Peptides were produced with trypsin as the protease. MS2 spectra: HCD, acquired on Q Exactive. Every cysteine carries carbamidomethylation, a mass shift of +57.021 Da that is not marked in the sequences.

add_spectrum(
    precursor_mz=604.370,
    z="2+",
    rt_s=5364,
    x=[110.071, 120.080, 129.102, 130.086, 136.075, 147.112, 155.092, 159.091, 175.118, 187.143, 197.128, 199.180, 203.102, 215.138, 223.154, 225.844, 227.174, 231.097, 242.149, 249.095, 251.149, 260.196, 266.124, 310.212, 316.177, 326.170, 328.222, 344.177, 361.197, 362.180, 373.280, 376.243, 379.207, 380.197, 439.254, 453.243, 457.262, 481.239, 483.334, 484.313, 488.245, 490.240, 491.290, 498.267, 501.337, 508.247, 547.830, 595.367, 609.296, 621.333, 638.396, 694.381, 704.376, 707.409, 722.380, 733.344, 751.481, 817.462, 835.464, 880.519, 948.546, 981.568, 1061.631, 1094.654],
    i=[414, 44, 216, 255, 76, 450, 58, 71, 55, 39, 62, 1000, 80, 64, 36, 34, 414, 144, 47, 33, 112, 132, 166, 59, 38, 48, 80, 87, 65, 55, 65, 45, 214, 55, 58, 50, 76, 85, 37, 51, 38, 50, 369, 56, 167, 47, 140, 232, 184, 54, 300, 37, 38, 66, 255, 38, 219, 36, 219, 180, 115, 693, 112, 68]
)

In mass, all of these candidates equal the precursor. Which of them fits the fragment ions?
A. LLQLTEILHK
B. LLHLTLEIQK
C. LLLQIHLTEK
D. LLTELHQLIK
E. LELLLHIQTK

LLTELHQLIK, choice D. Matched b and y ions by option: 7 for A, 7 for B, 7 for C, 19 for D and 4 for E.

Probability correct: 0.99
Ion assignments: 199.180 [a2] | 981.568 [y8] | 147.112 [y1] | 110.071 [immonium H] | 227.174 [b2] | 491.290 [y8++] | 638.396 [y5] | 130.086 [y1-NH3] | 595.367 [prec-H2O++] | 835.464 [b7] | 751.481 [y6] | 129.102 [y1-H2O] | 379.207 [int(LHQ)] | 880.519 [y7] | 501.337 [y4] | 266.124 [int(HQ)] | 231.097 [int(TE)] | 547.830 [y9++] | 260.196 [y2] | 948.546 [b8] | 251.149 [int(LH)] | 1061.631 [b9] | 481.239 [int(TELH)] | 328.222 [b3] | 203.102 [int(TE-CO)] | 457.262 [b4] | 1094.654 [y9] | 707.409 [b6] | 373.280 [y3] | 215.138 [int(LT)] | 197.128 [int(LT-H2O)] | 310.212 [b3-H2O] | 439.254 [b4-H2O] | 484.313 [y4-NH3] | 242.149 [int(QL)] | 508.247 [int(ELHQ)] | 376.243 [y6++] | 187.143 [int(LT-CO)] | 223.154 [int(LH-CO)]